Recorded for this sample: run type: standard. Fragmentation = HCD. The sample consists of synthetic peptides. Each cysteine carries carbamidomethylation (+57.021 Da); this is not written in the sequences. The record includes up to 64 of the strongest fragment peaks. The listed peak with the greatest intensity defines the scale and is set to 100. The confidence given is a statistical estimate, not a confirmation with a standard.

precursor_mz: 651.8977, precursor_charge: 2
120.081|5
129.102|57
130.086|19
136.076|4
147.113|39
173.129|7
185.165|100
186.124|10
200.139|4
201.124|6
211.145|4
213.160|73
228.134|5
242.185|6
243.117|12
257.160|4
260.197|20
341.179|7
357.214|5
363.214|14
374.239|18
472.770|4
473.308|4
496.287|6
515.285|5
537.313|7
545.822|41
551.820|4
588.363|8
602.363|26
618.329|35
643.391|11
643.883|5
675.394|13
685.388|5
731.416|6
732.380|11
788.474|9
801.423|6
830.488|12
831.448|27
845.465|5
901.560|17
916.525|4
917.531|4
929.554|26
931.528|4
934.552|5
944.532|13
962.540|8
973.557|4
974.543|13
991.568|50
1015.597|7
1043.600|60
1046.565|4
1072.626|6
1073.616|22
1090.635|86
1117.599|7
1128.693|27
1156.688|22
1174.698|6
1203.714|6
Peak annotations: 147.113 (y(1) +K); 260.197 (y(2) +L); 374.239 (y(3) +N); 473.308 (y(4) +V); 934.552 (y(8)); 991.568 (y(9) +G); 496.287 (y(9)^2); 1090.635 (y(10) +V); 545.822 (y(10)^2); 1203.714 (y(11) +I); 602.363 (y(11)^2); 213.160 (b(2) +VI); 830.488 (b(8)); 929.554 (b(9) +V); 1043.600 (b(10) +N); 1156.688 (b(11) +L); 129.102 (y(1)-H2O); 130.086 (y(1)-NH3); 242.185 (y(2)-H2O); 357.214 (y(3)-NH3); 973.557 (y(9)-H2O); 974.543 (y(9)-NH3); 1072.626 (y(10)-H2O); 1073.616 (y(10)-NH3); 537.313 (y(10)-NH3^2); 185.165 (a(2)); 901.560 (a(9)); 1128.693 (a(11)); 643.391 (prec-NH3^2); 200.139 (internal-NL-CO); 228.134 (internal-NL); 120.081 (imm. F)
Rank 1: VIVGGRTFVNLK, 0.99
Mods: none | Calculated monoisotopic mass: 1301.7820 Da | Error: -0.9 ppm | Share of listed intensity explained: 75% | Bond coverage: 8 of 11 | Order not shown by the fragments: G5-F8